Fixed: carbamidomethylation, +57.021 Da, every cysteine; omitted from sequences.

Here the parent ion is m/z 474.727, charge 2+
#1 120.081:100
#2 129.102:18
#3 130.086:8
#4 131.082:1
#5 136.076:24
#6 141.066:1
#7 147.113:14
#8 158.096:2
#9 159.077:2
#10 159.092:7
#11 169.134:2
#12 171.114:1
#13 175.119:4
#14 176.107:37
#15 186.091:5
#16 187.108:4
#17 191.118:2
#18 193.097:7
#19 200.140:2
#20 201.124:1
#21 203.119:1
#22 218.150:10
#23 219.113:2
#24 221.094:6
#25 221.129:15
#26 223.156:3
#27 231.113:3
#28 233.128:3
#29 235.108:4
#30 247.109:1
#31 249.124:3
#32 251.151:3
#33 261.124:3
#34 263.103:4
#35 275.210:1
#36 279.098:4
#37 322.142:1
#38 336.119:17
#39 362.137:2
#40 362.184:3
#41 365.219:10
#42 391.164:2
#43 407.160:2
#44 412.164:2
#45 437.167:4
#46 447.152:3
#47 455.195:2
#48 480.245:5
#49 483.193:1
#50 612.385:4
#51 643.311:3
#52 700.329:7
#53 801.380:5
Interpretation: FTGYDFAK (99%)
PTMs: none; Elemental formula: C46H61N9O13; Explained intensity: 74%; Bond coverage: 7 of 7; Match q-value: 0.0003; Taxon: Treponema denticola
Identified fragments: imm. F at 120.081, imm. Y at 136.076, y1-H2O at 129.102, int(GYD) at 336.119, a2 at 221.129, y1 at 147.113, y3 at 365.219, y2 at 218.150, y1-NH3 at 130.086, y6 at 700.329, int(GY-CO) at 193.097, int(GY) at 221.094, y4 at 480.245, y7 at 801.380, int(YD) at 279.098, int(TGYD) at 437.167, int(DF) at 263.103, int(DF-CO) at 235.108, b2-H2O at 231.113, b2 at 249.124, y5 at 643.311, int(FA) at 219.113, int(FA-CO) at 191.118, int(TG) at 159.077, y2-H2O at 200.140, y2-NH3 at 201.124, int(TG-H2O) at 141.066, int(TG-CO) at 131.082, int(TGY) at 322.142

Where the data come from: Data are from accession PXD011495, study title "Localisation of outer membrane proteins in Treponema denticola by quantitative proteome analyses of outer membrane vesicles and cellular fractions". The biological source of the sample is Treponema denticola ATCC 35405. Sample details: strain: ATCC 35405. Protease: trypsin. Instrument used: Q Exactive. Fragmentation used: HCD.